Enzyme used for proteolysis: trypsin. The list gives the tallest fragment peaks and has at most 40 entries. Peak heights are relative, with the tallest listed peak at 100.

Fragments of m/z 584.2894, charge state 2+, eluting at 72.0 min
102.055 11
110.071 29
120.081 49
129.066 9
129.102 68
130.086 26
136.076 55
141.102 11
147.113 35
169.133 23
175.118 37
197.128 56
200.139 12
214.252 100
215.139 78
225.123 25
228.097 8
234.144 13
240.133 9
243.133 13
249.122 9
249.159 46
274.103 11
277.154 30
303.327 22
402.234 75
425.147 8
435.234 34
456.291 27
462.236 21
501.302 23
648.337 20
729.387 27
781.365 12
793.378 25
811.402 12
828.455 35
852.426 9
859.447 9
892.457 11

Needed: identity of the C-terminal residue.
The residue is lysine (K).

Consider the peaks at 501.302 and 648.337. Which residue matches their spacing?
The difference is 147.035, which corresponds to methionine (M) with oxidation, residue mass 147.035.

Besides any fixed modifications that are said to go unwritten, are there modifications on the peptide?
Yes, the peptide bears acetylation on the N-terminus and oxidation on M5.

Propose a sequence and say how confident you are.
[Acetyl]-SLNYM[Oxidation]VPASK [firm]

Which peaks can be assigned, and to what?
y1 147.113
y2 234.144
y4 402.234
y5 501.302
y6 648.337
y7 811.402
b2 243.133
y1-H2O 129.102
y1-NH3 130.086
b2-H2O 225.123
a1 102.055
a2 215.139
int NYM[Oxidation] 425.147
Imm-Y 136.076

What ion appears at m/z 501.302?
At m/z 501.302 the ion is y5, which denotes the last 5 residues (VPASK), charge 1+.